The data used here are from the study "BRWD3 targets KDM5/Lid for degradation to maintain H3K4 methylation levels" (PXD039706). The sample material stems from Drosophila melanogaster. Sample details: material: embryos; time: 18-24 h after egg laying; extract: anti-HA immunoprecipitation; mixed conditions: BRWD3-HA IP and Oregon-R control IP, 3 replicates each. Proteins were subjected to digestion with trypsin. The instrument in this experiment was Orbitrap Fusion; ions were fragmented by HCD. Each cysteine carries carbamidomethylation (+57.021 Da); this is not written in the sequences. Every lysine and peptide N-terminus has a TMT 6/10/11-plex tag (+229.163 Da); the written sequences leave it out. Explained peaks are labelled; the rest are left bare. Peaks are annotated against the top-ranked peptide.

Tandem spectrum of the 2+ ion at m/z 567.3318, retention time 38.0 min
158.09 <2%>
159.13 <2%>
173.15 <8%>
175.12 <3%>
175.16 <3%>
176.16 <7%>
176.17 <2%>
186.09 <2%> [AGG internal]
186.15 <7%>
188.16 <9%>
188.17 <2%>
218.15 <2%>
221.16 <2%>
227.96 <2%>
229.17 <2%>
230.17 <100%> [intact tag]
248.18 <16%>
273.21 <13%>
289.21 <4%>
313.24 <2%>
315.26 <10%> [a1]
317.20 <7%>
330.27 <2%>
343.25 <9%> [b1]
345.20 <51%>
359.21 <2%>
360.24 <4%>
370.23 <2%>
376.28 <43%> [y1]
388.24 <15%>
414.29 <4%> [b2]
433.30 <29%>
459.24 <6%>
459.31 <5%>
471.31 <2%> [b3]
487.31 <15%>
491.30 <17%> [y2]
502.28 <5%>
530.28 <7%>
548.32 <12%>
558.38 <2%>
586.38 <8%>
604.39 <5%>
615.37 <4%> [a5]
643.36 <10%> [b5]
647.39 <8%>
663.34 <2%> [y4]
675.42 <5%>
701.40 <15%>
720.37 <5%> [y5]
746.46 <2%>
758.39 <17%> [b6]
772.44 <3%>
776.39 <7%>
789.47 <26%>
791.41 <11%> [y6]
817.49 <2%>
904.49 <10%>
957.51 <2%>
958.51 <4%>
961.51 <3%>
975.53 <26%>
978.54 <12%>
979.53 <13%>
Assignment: IAGGN(deam)DK (0.95)
Theoretical neutral mass: 1132.6494 Da
Precursor error: -0.3 ppm
Matched intensity: 37%
Bonds covered: 5 of 6
Neutral mass: 1132.649 Da
Residues whose order the peaks leave open: G4-N5